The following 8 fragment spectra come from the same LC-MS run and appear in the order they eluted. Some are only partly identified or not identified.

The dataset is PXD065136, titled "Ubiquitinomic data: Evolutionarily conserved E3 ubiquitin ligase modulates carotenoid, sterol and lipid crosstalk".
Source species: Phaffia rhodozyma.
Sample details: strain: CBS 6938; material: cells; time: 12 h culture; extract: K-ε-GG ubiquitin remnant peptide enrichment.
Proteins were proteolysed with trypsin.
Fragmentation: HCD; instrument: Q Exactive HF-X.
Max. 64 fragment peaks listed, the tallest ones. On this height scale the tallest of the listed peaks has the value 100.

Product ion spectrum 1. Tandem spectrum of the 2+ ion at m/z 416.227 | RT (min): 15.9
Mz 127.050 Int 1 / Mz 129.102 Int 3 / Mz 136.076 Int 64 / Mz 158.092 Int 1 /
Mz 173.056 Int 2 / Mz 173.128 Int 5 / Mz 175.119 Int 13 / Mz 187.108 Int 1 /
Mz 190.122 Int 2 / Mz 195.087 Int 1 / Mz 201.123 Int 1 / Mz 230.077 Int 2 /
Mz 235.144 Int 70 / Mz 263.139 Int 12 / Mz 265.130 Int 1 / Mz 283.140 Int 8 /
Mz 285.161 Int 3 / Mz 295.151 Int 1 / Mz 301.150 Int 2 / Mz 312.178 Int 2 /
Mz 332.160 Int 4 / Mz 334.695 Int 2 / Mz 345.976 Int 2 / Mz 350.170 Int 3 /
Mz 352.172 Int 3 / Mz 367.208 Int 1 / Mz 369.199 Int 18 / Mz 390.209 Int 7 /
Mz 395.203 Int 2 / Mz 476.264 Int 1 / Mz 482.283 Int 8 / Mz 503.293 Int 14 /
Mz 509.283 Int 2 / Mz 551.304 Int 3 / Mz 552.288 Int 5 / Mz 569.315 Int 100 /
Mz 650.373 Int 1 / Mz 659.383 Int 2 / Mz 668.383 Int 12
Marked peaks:
m/z 569.315: y5
m/z 235.144: a2
m/z 136.076: imm Y
m/z 369.199: y3
m/z 175.119: y1
m/z 263.139: b2
m/z 668.383: y6
m/z 482.283: y4
m/z 552.288: y5-NH3
m/z 173.128: internal-SI-CO
m/z 332.160: b3-H2O
m/z 352.172: y3-NH3
m/z 285.161: y5^2+
m/z 551.304: y5-H2O
m/z 350.170: b3
m/z 312.178: y2
m/z 334.695: y6^2+
m/z 395.203: internal-SIGH
m/z 195.087: internal-GH
m/z 158.092: y1-NH3
m/z 295.151: y2-NH3
m/z 187.108: internal-VS
m/z 650.373: y6-H2O
m/z 201.123: internal-SI
Sequence: YVSIGHR [0.98]
Formula: C37H58N12O10; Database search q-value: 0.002

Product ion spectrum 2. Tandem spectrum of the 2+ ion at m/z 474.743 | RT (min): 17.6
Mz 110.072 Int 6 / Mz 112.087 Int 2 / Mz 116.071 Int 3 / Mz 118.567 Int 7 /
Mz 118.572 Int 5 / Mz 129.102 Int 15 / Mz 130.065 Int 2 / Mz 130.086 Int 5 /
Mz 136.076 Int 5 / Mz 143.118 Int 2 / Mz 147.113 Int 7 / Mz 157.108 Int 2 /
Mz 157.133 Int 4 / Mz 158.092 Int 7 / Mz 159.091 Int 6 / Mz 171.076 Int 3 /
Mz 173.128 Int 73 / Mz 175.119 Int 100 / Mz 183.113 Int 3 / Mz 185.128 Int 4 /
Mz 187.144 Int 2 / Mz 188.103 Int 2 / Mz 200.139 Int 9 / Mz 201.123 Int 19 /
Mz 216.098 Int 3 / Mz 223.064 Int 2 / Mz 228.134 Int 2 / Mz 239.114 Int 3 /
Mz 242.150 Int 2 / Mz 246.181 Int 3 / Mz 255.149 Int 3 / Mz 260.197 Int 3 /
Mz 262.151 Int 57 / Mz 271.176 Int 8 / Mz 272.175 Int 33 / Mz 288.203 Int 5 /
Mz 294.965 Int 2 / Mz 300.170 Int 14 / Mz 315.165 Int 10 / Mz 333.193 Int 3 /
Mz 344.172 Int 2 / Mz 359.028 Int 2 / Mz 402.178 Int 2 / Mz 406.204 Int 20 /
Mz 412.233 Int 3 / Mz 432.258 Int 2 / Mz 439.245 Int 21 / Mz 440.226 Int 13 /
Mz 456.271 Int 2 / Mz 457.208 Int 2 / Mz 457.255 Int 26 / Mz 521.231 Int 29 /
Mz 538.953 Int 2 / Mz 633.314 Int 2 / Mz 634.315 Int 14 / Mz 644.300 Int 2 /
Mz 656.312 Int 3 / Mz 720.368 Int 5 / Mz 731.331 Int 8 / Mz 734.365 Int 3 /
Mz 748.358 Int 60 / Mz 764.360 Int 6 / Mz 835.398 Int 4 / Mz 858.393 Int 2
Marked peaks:
m/z 175.119: y1
m/z 173.128: a2
m/z 748.358: y7
m/z 521.231: y5
m/z 406.204: y4
m/z 201.123: b2
m/z 634.315: y6
m/z 315.165: b3
m/z 200.139: internal-NI-CO
m/z 731.331: y7-NH3
m/z 158.092: y1-NH3
m/z 183.113: b2-H2O
m/z 228.134: internal-NI
m/z 112.087: imm R-NH3
m/z 157.108: y1-H2O
Sequence: TVNIDSSGR [0.65]; or something unlisted [0.35]

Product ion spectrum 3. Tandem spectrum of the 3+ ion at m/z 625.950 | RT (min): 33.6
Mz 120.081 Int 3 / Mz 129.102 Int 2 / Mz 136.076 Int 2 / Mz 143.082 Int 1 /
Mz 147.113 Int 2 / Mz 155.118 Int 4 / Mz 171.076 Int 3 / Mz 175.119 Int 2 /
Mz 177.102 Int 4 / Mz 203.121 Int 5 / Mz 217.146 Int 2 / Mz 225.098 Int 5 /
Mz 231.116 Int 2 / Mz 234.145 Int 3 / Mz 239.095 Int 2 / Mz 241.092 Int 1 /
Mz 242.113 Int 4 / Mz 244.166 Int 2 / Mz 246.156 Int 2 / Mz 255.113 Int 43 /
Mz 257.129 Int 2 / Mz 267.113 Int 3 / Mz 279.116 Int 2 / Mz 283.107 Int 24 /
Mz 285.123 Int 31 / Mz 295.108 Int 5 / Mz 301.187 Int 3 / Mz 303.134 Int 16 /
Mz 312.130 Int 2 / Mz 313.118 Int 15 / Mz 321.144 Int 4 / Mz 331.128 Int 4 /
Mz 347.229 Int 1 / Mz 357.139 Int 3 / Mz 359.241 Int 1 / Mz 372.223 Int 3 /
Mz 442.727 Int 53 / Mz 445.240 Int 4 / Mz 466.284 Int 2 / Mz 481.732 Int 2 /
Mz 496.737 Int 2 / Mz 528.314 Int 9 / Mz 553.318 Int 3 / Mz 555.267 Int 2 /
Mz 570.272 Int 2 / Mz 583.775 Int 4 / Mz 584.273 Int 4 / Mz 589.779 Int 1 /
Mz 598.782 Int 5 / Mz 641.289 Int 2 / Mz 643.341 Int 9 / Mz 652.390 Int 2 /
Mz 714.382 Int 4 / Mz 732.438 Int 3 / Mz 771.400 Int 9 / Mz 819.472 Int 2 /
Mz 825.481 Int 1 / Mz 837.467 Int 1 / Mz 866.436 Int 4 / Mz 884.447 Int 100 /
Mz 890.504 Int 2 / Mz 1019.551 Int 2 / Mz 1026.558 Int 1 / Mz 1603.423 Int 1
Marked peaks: none
Sequence: no peptide assigned

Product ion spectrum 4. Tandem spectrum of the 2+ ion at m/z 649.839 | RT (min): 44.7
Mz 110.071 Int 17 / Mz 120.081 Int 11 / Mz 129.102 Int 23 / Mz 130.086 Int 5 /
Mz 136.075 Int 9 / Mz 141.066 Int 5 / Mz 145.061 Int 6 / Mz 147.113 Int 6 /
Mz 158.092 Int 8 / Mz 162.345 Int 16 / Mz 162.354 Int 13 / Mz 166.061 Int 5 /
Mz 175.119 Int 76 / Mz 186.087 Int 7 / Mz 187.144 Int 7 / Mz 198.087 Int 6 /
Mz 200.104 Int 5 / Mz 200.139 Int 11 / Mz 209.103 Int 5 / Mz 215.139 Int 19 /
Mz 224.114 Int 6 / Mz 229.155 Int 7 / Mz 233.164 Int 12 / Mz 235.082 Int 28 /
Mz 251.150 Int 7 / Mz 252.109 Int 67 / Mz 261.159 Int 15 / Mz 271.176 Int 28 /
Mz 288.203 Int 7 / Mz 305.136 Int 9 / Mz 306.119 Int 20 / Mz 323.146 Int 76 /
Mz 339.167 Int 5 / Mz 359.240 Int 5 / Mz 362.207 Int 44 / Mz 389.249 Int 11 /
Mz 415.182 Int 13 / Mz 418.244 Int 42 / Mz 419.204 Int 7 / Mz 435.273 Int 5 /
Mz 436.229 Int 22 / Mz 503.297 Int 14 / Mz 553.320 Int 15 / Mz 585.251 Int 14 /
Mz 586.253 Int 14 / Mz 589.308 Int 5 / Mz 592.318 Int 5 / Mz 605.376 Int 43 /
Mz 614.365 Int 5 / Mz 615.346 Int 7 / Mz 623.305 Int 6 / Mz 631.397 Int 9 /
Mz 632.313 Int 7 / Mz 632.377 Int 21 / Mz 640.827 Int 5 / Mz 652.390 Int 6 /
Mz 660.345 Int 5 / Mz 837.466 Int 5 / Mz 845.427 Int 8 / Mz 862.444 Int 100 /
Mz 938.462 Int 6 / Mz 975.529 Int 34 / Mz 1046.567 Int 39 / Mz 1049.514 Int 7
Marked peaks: none
Sequence: none found

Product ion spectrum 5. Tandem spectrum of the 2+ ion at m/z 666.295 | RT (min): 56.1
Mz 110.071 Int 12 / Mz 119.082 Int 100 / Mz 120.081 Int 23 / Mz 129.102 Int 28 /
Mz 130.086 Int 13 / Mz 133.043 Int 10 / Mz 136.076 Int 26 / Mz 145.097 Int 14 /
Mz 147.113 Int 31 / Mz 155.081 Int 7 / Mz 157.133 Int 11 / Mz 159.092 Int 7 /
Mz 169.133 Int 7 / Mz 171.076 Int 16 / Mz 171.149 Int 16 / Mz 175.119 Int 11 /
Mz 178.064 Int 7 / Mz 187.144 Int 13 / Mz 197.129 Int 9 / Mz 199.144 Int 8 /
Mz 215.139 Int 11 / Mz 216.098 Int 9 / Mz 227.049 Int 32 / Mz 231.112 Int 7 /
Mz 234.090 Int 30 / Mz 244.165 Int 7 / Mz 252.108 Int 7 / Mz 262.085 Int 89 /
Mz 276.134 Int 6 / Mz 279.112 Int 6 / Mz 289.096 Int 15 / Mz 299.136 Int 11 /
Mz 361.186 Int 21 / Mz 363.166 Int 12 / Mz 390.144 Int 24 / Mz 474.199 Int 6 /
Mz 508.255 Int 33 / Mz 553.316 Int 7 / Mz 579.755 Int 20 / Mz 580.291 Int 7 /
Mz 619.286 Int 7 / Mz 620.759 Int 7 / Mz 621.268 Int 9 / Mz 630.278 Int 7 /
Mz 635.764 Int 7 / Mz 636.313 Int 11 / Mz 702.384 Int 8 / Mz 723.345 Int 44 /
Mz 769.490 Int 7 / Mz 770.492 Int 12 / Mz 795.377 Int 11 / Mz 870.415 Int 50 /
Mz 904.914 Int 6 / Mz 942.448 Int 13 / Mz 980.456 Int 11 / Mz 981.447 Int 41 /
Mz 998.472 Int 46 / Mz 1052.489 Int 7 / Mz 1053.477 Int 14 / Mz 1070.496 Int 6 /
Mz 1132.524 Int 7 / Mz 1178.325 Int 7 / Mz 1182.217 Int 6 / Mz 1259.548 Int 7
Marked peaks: none
Sequence: unassigned

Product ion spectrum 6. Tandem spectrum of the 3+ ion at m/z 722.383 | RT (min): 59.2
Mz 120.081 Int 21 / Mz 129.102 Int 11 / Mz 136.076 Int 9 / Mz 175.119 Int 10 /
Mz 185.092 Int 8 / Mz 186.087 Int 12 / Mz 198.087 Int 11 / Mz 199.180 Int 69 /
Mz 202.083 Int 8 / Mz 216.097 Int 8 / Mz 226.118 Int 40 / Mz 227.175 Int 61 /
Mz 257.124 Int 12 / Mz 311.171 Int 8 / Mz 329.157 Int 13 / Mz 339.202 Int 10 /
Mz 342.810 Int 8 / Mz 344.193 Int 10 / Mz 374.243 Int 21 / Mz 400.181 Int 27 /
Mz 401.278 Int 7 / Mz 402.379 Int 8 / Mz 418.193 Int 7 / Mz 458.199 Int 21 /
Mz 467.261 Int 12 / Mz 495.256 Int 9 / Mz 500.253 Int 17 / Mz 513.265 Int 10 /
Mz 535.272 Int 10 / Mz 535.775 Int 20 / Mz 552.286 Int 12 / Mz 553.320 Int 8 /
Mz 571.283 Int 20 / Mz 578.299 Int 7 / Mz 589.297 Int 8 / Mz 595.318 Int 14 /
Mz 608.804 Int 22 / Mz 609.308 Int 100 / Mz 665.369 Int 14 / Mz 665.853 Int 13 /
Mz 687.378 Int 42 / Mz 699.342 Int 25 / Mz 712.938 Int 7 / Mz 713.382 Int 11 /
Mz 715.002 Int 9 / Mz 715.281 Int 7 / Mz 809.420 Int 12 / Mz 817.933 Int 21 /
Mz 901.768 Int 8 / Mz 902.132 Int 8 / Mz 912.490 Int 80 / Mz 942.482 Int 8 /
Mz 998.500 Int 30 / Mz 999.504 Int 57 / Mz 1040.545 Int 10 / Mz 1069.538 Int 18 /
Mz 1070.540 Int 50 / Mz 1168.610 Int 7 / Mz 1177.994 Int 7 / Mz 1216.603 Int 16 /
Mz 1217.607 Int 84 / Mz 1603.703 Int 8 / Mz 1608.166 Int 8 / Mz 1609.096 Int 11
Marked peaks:
m/z 912.490: y8
m/z 687.378: y6
m/z 400.181: b4-H2O
m/z 817.933: y14^2+
m/z 809.420: y14-NH3^2+
m/z 175.119: y1
m/z 513.265: b5-H2O
m/z 344.193: y6^2+
m/z 1040.545: y9
m/z 185.092: b2-H2O
m/z 418.193: b4
m/z 1168.610: y10
Sequence: TTQSIPQLQQQPQPQSSLR [0.90]
Formula: C91H153N29O32; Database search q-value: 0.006

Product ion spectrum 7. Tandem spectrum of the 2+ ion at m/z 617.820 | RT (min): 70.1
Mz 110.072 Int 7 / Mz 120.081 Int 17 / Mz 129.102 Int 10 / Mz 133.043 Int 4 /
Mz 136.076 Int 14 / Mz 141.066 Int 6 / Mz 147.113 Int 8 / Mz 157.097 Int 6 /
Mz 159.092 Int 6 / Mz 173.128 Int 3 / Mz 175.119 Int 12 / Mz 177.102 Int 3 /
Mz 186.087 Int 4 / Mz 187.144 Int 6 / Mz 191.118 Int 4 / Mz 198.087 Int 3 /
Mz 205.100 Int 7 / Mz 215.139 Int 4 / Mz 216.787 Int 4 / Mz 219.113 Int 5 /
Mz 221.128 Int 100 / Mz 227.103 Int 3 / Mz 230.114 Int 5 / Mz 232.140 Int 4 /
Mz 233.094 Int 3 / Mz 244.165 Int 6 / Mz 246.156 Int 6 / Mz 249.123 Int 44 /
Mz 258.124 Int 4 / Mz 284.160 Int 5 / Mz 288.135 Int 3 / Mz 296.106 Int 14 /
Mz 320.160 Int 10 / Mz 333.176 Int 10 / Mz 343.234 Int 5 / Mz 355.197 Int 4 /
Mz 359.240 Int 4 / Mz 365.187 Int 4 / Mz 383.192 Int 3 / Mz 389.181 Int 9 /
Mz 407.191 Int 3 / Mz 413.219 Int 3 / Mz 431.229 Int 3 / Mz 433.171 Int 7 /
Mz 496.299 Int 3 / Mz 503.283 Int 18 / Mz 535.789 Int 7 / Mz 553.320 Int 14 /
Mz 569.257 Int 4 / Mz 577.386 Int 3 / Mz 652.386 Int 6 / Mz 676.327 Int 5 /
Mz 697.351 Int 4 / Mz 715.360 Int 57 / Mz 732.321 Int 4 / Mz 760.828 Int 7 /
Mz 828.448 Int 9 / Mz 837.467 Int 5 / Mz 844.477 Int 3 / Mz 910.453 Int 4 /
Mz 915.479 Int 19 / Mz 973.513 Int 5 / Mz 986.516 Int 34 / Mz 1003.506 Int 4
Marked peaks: none
Sequence: no peptide assigned

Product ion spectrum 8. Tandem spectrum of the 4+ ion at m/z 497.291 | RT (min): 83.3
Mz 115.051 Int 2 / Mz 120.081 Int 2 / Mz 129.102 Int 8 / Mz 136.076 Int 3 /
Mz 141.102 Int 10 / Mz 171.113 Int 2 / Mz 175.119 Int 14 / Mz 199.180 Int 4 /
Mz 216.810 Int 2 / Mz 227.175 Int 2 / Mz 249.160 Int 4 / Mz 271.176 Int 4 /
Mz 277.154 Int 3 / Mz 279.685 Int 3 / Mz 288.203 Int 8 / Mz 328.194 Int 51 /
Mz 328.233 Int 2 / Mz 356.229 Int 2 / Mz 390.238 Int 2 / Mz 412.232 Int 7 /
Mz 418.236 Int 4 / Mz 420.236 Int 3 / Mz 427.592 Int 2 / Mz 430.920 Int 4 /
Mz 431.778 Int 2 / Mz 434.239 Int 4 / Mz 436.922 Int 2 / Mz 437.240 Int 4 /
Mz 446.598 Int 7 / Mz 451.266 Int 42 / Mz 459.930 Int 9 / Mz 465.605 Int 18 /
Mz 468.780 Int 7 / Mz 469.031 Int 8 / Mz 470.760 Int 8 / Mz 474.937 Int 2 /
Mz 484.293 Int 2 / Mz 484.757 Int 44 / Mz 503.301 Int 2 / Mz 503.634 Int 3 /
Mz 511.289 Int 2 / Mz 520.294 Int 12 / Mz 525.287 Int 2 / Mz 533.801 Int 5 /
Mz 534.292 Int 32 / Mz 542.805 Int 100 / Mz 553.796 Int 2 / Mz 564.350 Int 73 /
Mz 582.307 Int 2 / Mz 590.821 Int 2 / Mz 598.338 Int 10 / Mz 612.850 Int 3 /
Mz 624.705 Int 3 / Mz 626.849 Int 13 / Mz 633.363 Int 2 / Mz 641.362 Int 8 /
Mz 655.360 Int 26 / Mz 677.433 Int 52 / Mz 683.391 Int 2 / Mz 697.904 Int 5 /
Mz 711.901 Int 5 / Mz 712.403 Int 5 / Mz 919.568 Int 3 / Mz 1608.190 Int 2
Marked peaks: none
Sequence: unknown